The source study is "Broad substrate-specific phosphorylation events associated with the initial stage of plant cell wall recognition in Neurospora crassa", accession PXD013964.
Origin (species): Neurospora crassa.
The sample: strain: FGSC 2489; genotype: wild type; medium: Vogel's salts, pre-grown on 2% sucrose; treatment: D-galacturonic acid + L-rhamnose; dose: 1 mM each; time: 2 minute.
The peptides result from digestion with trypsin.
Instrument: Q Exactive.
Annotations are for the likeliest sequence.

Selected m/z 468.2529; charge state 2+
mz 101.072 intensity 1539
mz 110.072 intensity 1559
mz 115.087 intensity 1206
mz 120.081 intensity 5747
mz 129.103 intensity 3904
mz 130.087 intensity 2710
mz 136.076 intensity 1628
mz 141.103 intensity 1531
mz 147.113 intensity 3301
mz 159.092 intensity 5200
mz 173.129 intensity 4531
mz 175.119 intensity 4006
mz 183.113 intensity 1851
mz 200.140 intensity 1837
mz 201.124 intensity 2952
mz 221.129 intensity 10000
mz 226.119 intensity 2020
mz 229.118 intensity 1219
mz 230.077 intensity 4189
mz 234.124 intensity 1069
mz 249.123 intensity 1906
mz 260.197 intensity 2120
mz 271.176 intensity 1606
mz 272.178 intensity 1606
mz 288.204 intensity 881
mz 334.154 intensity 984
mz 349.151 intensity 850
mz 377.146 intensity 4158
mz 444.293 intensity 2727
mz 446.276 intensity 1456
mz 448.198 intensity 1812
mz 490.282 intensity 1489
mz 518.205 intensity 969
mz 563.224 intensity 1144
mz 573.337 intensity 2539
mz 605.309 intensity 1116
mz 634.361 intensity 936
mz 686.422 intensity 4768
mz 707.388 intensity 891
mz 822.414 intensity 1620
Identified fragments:
  120.081 imm. F
  159.092 imm. W
  377.146 internal DNF
  129.103 y1-H2O+
  147.113 y1+
  201.124 a2+
  130.087 y1-NH3+
  260.197 y2+
  448.198 internal NFW
  822.414 y6+
  446.276 y3+
  229.118 b2+
  563.224 internal DNFW
  707.388 y5+
Interpretation: IDNFWIK
Estimated probability: 0.99
Modifications: none | Calculated monoisotopic mass: 934.4913 Da | Matched intensity: 39% | Bonds covered: 5 of 6 | Source protein: Uncharacterized protein (NCU09723, Q7S2Q3) | Location: 41-47 | Taxon: Neurospora crassa | Order not fixed by the main ion series: N3-F4